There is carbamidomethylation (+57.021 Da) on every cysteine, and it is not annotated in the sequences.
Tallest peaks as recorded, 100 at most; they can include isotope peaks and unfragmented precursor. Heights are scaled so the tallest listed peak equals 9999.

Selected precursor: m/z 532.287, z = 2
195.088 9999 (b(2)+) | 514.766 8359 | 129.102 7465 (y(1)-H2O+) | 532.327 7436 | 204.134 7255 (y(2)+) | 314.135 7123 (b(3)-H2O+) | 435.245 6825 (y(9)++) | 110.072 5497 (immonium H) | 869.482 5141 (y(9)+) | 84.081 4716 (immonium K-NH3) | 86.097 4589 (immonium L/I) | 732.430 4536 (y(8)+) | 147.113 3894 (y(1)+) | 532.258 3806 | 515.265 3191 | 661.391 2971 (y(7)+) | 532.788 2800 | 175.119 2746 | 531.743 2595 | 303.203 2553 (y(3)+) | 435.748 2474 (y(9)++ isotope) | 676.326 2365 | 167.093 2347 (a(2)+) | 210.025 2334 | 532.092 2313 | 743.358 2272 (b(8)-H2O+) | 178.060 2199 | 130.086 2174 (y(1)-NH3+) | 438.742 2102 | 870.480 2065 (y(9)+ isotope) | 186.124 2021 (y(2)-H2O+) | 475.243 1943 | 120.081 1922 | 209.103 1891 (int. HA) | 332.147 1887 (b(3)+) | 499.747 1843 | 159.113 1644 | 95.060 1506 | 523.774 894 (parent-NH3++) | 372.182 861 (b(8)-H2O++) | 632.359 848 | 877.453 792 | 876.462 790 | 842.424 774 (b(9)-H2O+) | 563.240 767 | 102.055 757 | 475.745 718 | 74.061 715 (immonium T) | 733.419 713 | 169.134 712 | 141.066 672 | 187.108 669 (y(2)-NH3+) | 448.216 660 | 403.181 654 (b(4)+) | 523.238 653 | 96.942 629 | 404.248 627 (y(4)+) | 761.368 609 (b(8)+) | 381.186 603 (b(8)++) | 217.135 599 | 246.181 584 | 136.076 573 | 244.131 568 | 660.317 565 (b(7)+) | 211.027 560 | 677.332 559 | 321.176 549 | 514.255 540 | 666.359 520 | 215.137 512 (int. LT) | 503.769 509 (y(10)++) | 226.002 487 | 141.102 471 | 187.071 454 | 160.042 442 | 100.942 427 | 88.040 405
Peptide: GHHAGSLTVGK
Est. probability: 99%
Other possibilities: none close
Mods: none | Explained intensity: 59% | Bond coverage: 8 of 10 | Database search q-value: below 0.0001

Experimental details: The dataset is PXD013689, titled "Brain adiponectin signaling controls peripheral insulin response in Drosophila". Derived from Drosophila melanogaster. Conditions of this sample: material: whole larvae lysate; extract: anti-Myc immunoprecipitation. The digestion used trypsin. For these measurements the instrument was Q Exactive.